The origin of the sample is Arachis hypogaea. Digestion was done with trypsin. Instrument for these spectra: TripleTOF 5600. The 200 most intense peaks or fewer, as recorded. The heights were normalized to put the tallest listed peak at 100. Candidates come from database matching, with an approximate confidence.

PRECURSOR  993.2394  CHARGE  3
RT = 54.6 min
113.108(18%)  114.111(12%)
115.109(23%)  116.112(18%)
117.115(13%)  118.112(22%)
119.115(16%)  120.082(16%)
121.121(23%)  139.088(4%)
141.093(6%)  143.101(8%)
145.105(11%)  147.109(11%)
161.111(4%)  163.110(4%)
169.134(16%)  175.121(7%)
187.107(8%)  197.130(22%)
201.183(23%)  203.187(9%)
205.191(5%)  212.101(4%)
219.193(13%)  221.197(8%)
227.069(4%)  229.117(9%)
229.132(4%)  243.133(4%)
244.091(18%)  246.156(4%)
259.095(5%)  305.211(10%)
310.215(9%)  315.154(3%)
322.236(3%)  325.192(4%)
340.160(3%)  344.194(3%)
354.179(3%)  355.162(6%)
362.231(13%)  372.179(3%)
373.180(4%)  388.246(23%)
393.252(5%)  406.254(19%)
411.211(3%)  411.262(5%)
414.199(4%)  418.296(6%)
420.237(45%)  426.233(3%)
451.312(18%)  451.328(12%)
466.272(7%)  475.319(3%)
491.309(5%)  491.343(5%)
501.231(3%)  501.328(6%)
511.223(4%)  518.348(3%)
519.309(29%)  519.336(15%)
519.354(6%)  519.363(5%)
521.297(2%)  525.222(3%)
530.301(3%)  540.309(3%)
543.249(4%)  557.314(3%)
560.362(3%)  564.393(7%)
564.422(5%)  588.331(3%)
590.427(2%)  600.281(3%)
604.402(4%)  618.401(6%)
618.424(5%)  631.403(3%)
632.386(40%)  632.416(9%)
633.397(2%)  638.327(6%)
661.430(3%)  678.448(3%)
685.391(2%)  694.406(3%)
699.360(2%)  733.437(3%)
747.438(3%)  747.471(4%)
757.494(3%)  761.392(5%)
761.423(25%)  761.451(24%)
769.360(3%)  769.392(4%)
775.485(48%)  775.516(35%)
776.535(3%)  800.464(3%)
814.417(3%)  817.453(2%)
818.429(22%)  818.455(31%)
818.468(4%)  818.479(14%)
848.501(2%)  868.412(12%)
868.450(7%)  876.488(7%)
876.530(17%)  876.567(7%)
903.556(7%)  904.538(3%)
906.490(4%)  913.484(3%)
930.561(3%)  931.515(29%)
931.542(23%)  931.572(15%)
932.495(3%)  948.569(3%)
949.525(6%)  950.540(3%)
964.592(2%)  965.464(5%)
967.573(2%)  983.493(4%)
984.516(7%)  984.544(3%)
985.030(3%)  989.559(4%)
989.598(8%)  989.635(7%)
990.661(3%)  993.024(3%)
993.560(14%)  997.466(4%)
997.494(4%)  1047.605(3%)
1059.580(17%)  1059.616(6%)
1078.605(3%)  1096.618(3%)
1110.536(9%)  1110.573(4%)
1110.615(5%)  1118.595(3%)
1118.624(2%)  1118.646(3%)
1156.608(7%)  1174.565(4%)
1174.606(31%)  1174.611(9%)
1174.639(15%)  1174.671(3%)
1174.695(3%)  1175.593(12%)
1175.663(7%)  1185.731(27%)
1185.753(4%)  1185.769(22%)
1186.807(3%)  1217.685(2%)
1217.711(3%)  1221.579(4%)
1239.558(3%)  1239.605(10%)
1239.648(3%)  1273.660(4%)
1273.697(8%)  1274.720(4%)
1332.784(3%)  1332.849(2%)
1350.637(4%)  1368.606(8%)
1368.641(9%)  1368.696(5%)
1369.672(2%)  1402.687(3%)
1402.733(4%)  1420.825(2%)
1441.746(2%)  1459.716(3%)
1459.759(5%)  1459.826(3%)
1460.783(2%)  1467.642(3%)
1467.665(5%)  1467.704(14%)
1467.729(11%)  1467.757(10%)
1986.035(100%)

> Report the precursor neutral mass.
2976.696 Da, the result of (m/z minus 1.00728) times 3.

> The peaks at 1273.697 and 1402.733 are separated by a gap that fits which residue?
Difference 129.036, in line with glutamate (E) (residue mass 129.043).

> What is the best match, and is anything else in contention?
1. (+304.21)-DVLEGIQDVEGVSFPVLTPNLK(+304.21), 99%

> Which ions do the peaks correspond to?
775.49 y4+ | 420.24 b1+ | 632.39 b3+ | 818.46 b5+ | 519.31 b2+ | 761.42 b4+ | 388.25 y4++ | 121.12 reporter ion | 115.11 reporter ion | 931.54 b6+ | 1185.77 y8+ | 118.11 reporter ion | 113.11 reporter ion | 451.31 y1+ | 116.11 reporter ion | 876.53 y5+ | 119.12 reporter ion | 1174.64 b8+ | 117.12 reporter ion | 114.11 reporter ion | 305.21 tag ion | 310.22 internal PVL | 1273.70 b9+ | 989.64 y6+ | 1156.61 b8-H2O+ | 564.39 y2+ | 1059.62 b7+ | 491.31 a2+ | 411.26 internal PVLT | 1459.76 b11+ | 414.20 internal GIQD | 604.40 a3+ | 1402.73 b10+ | 344.19 internal FPV | 678.45 y3+ | 426.23 internal LTPN | 661.43 y3-NH3+ | 733.44 a4+ | 1441.75 b11-H2O+
Another precursor seems to contribute: (+304.21)-TIVEELEVMGFSTAR/2 at m/z 993.54, with 246.16 y2+ | 638.33 y6+ | 769.36 y7+ | 1118.62 b7+ | 1217.69 b8+ | 1239.61 y11+ | 1368.64 y12+ | 1467.70 y13+